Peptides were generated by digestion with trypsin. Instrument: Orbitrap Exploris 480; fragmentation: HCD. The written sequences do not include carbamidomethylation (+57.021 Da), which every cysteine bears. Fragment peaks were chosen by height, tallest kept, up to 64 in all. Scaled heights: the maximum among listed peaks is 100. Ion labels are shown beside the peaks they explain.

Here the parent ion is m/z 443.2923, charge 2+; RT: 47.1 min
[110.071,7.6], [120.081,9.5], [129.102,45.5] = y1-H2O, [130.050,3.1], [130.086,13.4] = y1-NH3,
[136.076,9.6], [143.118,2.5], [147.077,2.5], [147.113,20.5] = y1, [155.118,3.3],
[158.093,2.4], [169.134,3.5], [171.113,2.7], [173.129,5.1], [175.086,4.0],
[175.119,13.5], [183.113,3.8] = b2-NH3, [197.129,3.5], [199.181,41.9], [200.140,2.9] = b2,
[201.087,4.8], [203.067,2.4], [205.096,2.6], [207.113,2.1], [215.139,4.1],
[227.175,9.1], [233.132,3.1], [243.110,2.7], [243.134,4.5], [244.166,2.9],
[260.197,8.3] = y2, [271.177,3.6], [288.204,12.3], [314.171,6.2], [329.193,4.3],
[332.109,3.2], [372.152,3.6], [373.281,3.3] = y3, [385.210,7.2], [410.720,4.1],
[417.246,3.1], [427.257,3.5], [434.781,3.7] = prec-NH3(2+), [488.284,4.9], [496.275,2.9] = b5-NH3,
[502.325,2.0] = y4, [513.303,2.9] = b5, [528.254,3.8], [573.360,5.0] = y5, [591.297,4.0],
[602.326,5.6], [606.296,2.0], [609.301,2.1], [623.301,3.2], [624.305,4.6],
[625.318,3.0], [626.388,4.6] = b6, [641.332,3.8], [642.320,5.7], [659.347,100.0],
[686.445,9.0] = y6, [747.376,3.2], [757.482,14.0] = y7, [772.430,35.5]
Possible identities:
1) KALAELLK	50%
2) KAIAEILK	50%
These differ only by I and L, which have the same mass.
Neutral mass: 884.570 Da